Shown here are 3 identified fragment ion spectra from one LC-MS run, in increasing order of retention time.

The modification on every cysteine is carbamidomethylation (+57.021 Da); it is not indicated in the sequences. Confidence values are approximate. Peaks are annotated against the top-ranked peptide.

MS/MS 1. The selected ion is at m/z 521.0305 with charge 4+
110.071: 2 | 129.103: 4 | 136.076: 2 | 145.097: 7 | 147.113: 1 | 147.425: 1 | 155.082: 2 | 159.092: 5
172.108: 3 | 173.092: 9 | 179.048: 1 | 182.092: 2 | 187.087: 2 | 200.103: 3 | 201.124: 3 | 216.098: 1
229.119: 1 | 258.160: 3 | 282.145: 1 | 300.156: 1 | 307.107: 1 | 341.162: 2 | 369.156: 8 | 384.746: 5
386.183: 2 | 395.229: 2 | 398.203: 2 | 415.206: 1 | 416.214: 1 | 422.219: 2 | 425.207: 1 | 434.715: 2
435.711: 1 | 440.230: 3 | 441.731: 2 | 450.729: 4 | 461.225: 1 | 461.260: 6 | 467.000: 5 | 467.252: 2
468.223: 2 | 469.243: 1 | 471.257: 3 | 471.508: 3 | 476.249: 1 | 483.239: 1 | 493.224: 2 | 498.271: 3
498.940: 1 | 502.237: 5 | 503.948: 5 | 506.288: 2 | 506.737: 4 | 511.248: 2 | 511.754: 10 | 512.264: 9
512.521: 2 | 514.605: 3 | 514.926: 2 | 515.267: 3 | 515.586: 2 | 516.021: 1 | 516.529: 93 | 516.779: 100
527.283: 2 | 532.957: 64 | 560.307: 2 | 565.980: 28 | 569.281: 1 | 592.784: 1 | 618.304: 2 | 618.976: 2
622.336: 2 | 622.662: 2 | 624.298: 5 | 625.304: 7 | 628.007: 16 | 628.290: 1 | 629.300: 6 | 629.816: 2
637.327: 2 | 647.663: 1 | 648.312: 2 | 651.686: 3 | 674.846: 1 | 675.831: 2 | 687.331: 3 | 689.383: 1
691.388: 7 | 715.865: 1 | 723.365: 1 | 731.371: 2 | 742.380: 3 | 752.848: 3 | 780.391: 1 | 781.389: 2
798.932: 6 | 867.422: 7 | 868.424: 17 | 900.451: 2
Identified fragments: 384.746 is y(6)++; 506.288 is y(9)++; 691.388 is y(14)++; 461.260 is y(14)+++; 503.948 is y(15)+++; 798.932 is y(16)++; 532.957 is y(16)+++; 565.980 is y(17)+++; 628.007 is y(18)+++; 471.257 is y(18)++++; 651.686 is y(19)+++; 200.103 is b(2); 386.183 is b(3); 182.092 is b(2)-H2O; 369.156 is b(3)-NH3; 468.223 is b(4)-NH3; 648.312 is b(14)-H2O++; 172.108 is a(2); 516.529 is prec-H2O++++; 516.779 is prec-NH3++++; 201.124 is DL-CO internal; 216.098 is SQ internal; 229.119 is DL internal; 159.092 is imm. W; 471.508 is y(18)++++ isotope
Sequence: QAWVSQGGGAKAGDLQVRPR 90%
Monoisotopic mass: 2080.0926 Da | Order not shown by the fragments: G7-K11, A12-D14, L15-R20

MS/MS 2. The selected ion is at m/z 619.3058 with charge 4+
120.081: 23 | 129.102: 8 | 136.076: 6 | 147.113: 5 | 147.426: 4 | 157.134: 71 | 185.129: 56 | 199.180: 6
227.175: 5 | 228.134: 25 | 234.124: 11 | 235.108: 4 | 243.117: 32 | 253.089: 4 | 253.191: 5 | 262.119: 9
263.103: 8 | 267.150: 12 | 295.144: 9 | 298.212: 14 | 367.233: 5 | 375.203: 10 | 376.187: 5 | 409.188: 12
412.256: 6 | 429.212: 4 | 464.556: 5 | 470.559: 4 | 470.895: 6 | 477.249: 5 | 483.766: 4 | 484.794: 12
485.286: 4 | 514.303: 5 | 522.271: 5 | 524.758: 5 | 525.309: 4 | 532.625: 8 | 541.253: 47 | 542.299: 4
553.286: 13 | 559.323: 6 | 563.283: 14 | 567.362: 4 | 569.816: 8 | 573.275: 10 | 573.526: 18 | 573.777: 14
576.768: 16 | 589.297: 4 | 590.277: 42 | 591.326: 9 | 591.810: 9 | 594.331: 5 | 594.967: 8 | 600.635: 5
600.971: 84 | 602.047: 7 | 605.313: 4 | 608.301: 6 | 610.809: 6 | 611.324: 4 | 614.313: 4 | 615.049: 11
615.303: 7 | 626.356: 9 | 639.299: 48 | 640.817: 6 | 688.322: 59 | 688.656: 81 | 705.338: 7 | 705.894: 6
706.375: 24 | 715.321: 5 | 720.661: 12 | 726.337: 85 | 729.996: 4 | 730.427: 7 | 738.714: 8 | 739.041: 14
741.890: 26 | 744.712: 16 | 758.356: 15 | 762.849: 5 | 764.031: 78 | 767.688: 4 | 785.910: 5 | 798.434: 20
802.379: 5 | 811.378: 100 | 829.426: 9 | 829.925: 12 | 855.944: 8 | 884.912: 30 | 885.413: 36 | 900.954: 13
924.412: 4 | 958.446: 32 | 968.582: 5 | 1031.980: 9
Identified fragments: 576.768 is y(9)++; 640.817 is y(10)++; 705.338 is y(11)++; 470.559 is y(11)+++; 762.849 is y(12)++; 811.378 is y(13)++; 541.253 is y(13)+++; 884.912 is y(14)++; 590.277 is y(14)+++; 958.446 is y(15)++; 639.299 is y(15)+++; 1031.980 is y(16)++; 688.322 is y(16)+++; 726.337 is y(17)+++; 764.031 is y(18)+++; 573.275 is y(18)++++; 185.129 is b(2); 298.212 is b(3); 412.256 is b(4); 559.323 is b(5); 802.379 is y(13)-H2O++; 542.299 is b(5)-NH3; 157.134 is a(2); 615.049 is prec-NH3++++; 199.180 is LL-CO internal; 227.175 is LL internal; 228.134 is LN internal; 234.124 is NF-CO internal; 262.119 is NF internal; 267.150 is FF-CO internal; 295.144 is FF internal; 375.203 is LNF internal; 409.188 is NFF internal; 522.271 is LNFF internal; 120.081 is imm. F; 136.076 is imm. Y; 470.895 is y(11)+++ isotope; 573.526 is y(18)++++ isotope; 573.777 is y(18)++++ 2nd isotope; 615.303 is prec-NH3++++ isotope; 688.656 is y(16)+++ isotope; 885.413 is y(14)++ isotope
Sequence: ALLNFFFPDEKPYSEEESRR 99%
Monoisotopic mass: 2473.1914 Da | Order not shown by the fragments: A1-L2, P12-R20

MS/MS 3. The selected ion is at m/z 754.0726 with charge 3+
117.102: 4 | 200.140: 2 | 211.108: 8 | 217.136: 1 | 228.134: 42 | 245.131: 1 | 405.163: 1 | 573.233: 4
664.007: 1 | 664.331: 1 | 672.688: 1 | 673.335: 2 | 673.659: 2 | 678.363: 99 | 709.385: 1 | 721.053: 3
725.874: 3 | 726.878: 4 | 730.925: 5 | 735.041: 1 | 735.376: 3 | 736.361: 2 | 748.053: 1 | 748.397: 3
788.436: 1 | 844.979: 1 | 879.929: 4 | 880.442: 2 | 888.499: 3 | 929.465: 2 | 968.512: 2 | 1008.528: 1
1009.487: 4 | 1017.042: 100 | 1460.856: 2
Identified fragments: 709.385 is y(6); 1460.856 is y(13); 730.925 is y(13)++; 788.436 is y(14)++; 844.979 is y(15)++; 888.499 is y(16)++; 968.512 is y(17)++; 1017.042 is y(18)++; 678.363 is y(18)+++; 228.134 is b(2); 1008.528 is y(18)-NH3++; 211.108 is b(2)-NH3; 200.140 is a(2); 748.397 is prec-NH3+++; 573.233 is PCSLD internal
Sequence: VQPCSLDPATQKLITNIFSK 90%
Monoisotopic mass: 2259.1933 Da | Order not shown by the fragments: V1-Q2, P8-I14, T15-K20

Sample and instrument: Conditions of this sample: run type: standard. Fragmentation: HCD. No biological sample was used; the peptides were synthesised.